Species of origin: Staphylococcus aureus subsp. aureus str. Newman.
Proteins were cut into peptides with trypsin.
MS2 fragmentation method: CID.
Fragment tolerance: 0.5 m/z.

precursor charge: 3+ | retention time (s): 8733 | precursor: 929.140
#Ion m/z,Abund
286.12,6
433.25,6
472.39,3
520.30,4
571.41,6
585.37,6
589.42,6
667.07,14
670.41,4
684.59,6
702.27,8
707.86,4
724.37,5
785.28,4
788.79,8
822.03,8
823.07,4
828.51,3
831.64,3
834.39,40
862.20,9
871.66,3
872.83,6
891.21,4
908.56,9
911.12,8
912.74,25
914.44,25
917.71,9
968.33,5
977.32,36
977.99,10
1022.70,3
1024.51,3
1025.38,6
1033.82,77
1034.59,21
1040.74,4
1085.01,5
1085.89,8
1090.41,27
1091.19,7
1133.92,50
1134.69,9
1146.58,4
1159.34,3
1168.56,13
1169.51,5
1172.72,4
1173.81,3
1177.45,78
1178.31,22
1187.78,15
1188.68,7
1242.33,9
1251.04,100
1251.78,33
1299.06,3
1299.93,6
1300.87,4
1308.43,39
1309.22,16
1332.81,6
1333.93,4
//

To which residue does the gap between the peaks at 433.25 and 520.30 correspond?
Observed difference: 87.05. Matching residue: serine (S). Residue mass: 87.03.

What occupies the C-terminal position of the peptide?
R = arginine.

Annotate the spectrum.
y7 at 917.71, y11 at 1332.81, y11^2+ at 667.07, y12^2+ at 724.37, y13^2+ at 788.79, y15^2+ at 912.74, y16^2+ at 977.32, y17^2+ at 1033.82, y18^2+ at 1090.41, y19^2+ at 1133.92, y21^2+ at 1251.04, y21^3+ at 834.39, y22^2+ at 1308.43, b2 at 286.12, b3 at 433.25, b4 at 520.30, b6-H2O at 702.27, y14^2+ or b15-H2O^2+ at 862.20, y20^2+ or b20^2+ at 1177.45, y11 13C at 1333.93

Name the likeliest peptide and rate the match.
[Carbamidomethyl]-IDFSSILETFKDSLSQEQEVTRR (85%)